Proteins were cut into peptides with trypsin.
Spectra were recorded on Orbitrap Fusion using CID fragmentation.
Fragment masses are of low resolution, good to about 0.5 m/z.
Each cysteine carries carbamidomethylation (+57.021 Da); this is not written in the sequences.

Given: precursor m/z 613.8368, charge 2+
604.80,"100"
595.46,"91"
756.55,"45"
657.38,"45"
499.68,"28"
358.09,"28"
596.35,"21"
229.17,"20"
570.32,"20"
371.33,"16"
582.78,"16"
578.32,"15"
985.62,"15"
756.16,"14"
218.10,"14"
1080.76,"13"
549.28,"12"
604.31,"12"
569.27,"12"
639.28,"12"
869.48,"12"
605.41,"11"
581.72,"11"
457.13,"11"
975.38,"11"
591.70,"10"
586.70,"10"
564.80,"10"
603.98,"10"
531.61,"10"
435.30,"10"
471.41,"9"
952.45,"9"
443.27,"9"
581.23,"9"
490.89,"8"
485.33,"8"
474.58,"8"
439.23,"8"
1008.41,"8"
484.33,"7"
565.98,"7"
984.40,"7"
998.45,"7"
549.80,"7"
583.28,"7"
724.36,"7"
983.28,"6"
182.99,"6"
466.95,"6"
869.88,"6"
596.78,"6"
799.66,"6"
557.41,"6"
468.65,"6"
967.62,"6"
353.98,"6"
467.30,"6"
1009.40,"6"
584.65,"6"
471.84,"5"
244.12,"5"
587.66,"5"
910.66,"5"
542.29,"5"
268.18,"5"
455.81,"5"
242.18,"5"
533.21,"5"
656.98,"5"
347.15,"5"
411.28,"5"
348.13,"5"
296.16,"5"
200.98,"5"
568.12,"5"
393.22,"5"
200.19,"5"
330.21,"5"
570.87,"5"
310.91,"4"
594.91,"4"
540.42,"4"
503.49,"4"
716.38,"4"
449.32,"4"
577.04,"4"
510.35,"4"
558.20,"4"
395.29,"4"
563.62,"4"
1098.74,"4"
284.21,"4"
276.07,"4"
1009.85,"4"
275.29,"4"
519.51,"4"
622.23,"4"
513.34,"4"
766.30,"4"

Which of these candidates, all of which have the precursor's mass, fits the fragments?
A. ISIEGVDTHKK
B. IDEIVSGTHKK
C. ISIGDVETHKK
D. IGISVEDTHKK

Answer: B

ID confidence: almost certain
Assignments:
m/z 275.29: y2
m/z 513.34: y4
m/z 657.38: y6
m/z 756.55: y7
m/z 869.48: y8
m/z 435.30: y8 2+
m/z 229.17: b2
m/z 358.09: b3
m/z 952.45: b9
m/z 395.29: y3-NH3
m/z 330.21: a3
m/z 443.27: a4
m/z 542.29: a5
m/z 570.32: y5 or b5
m/z 639.28: b6-H2O or y6-H2O
m/z 604.80: precursor-H2O 2+